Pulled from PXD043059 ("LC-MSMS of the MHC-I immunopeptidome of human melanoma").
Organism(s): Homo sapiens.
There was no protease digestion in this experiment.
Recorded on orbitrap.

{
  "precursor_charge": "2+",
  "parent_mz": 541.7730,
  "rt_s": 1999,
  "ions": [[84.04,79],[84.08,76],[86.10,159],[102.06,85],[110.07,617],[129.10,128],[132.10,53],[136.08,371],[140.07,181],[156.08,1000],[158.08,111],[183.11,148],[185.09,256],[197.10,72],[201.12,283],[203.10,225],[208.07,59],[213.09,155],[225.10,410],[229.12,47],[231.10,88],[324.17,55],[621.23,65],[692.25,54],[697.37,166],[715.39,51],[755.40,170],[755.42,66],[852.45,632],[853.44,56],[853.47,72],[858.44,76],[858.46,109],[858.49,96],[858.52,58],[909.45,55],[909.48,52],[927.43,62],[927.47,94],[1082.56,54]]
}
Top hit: ETPPRFAQH (high)
Molecular formula: C48H71N15O14 | Bond coverage: 3 of 8 | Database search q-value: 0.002 | From protein: Splicing factor, proline- and glutamine-rich (SFPQ, P23246) | Order not fixed by the main ion series: E1-T2, P4-Q8
Labelled peaks:
- y1, 156.08
- y7, 852.45
- imm(H), 110.07
- a2, 203.10
- y6, 755.40
- b2-H2O, 213.09
- b8, 927.47
- b2, 231.10
- a1, 102.06
- imm(E-H2O), 84.04